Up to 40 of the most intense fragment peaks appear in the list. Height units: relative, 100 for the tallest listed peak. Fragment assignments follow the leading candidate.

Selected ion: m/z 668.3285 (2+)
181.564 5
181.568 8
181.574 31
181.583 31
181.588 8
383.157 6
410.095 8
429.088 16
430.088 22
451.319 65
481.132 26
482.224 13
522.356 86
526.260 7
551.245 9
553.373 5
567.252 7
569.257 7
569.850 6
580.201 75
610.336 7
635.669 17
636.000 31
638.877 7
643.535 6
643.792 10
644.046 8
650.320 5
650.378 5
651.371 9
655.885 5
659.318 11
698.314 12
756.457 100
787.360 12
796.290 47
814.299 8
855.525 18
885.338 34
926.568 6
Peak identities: 451.319: y1+; 522.356: y2+; 756.457: y4+; 855.525: y5+; 926.568: y6+; 410.095: b3+; 481.132: b4+; 580.201: b5+; 814.299: b7+; 885.338: b8+; 383.157: b4-H3PO4+; 482.224: b5-H3PO4+; 569.257: b6-H3PO4+; 796.290: b7-H2O+; 787.360: b8-H3PO4+; 659.318: parent-H2O++
Match: (ac)-T(ph)DAAVSFAK(tmtpro) [99%]
Monoisotopic mass: 1334.6444 Da; Precursor mass error: -1.5 ppm; Explained intensity: 65%; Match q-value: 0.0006; From protein: ADP/ATP translocase 2 (Slc25a5, P51881); Residues: 2-10

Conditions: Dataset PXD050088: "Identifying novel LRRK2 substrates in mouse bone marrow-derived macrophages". The sample derives from Mus musculus. The sample: material: bone marrow-derived macrophages. Digestion: trypsin. For these measurements the instrument was Orbitrap Eclipse and fragmentation was done by CID.